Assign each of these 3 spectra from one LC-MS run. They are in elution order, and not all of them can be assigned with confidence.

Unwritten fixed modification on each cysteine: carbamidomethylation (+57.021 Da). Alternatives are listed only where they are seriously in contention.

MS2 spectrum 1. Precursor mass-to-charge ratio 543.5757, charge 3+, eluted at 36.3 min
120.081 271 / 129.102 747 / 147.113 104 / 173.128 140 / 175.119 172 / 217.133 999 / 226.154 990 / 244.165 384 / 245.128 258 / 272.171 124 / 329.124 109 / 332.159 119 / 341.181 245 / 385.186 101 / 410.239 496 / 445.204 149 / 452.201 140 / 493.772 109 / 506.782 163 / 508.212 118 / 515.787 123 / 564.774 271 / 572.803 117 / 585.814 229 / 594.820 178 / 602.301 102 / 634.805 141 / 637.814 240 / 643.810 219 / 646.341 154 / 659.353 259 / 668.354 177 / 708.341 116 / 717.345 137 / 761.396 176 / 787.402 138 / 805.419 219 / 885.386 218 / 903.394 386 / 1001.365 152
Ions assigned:
175.119	y(1)
903.394	y(7)
452.201	y(7)²⁺
129.102	b(2)²⁺
805.419	y(7)-H3PO4
885.386	y(7)-H2O
508.212	b(8)-H3PO4²⁺
Assignment: KKY[Phospho]PEYGS[Phospho]LDLR
Conf.: uncertain
Other contenders: KKY[Phospho]PEY[Phospho]GSLDLR [outside chance]; KKYPEY[Phospho]GS[Phospho]LDLR [outside chance]
Same sequence; the site is what is uncertain.

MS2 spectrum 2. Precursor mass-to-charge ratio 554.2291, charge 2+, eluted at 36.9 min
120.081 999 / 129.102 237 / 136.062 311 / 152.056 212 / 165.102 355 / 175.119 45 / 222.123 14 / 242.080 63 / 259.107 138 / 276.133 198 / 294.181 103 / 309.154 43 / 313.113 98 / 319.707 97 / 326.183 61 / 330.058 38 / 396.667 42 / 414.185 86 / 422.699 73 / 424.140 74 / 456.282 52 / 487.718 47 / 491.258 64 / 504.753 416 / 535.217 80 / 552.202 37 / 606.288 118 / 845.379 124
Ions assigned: -
Assignment: no reliable match

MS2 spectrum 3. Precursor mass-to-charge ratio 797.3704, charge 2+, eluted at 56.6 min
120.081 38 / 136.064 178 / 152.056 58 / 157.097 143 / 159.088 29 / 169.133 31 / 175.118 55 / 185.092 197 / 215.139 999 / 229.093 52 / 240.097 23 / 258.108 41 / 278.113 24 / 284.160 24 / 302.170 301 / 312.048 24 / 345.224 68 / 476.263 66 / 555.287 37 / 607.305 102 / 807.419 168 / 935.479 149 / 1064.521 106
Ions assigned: -
Assignment: unknown

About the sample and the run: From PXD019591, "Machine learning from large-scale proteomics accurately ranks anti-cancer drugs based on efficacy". The sample was obtained from Homo sapiens. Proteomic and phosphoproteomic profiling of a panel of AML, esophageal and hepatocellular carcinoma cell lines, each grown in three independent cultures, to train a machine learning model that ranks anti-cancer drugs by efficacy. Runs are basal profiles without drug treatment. Sample conditions: material: cancer cell line. Proteolysis: trypsin. Data were collected on Q Exactive Plus.